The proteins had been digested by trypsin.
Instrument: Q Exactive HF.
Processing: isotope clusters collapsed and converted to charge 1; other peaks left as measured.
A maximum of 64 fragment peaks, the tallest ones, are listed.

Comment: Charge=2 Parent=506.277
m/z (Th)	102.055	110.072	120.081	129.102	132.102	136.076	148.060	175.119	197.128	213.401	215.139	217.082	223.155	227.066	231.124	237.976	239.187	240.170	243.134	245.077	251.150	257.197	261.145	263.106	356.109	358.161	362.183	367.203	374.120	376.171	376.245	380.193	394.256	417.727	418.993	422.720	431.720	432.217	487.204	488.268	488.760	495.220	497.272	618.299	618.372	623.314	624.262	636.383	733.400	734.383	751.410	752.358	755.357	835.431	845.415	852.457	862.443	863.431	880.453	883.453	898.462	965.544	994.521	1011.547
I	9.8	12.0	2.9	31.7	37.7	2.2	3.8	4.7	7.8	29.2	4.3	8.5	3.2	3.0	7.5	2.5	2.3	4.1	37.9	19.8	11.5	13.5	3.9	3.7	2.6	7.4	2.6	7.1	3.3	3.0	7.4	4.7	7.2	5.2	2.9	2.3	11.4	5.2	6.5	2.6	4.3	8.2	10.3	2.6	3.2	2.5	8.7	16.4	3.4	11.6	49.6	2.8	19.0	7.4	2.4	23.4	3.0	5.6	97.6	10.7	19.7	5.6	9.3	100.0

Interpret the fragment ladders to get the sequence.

Precursor m/z 506.277 at 2+ works out to 1010.539 Da neutral mass.

y ladder (C-terminus first), start = water + proton (19.018):
y1 132.102: +113.084 = L/I
y2 261.145: +129.043 = E
y3 376.171: +115.026 = D
y5 618.299: +242.128 = a gap (could be E + L/I, or K + N, in either order)
y6 755.357: +137.058 = H
y7 883.453: +128.096 = K
From the final y ion to the whole peptide (MH+): 128.09 = K

Here is the b series, read from the N-terminus and starting from a proton (1.007):
b2 257.197: +256.190 = perhaps K + K
b3 394.256: +137.059 = H
b5 636.383: +242.127 = a gap (could be E + L/I, or K + N, in either order)
b6 751.410: +115.027 = D
b7 880.453: +129.043 = E
Interval from the last b ion to the full peptide (MH+ less H2O): 113.08 = L/I

Reading, N- to C-terminus: KKH[gap 242.127]DEL (unresolved stretches are given as masses). Each L may be isoleucine.

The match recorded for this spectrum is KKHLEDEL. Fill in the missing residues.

LE weighs 242.127, for the gap of 242.127.
Calculated mass 1010.540 Da; observed 1010.539 Da.

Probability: 99%
Peak labels:
| m/z | ion |
|---|---|
| 1011.547 | precursor |
| 880.453 | b7 |
| 751.410 | b6 |
| 243.134 | y2-H2O |
| 132.102 | y1 |
| 852.457 | a7 |
| 245.077 | internal ED |
| 755.357 | y6 |
| 636.383 | b5 |
| 257.197 | b2 |
| 110.072 | H immonium |
| 734.383 | b6-NH3 |
| 251.150 | internal HL |
| 431.720 | b7-H2O++ |
| 883.453 | y7 |
| 497.272 | precursor-H2O++ |
| 102.055 | E immonium |
| 217.082 | internal ED-CO |
| 495.220 | internal HLED |
| 358.161 | y3-H2O |
| 376.245 | b3-H2O |
| 394.256 | b3 |
| 367.203 | b6-H2O++ |
| 487.204 | y4-H2O |
| 863.431 | b7-NH3 |
| 432.217 | b7-NH3++ |
| 380.193 | internal HLE |
| 240.170 | b2-NH3 |
| 261.145 | y2 |
| 733.400 | b6-H2O |
| 374.120 | internal EDE |
| 223.155 | internal HL-CO |
| 618.372 | b5-H2O |
| 227.066 | internal ED-H2O |
| 376.171 | y3 |
| 862.443 | b7-H2O |
| 362.183 | internal HLE-H2O |
| 356.109 | internal EDE-H2O |
| 618.299 | y5 |
| 239.187 | b2-H2O |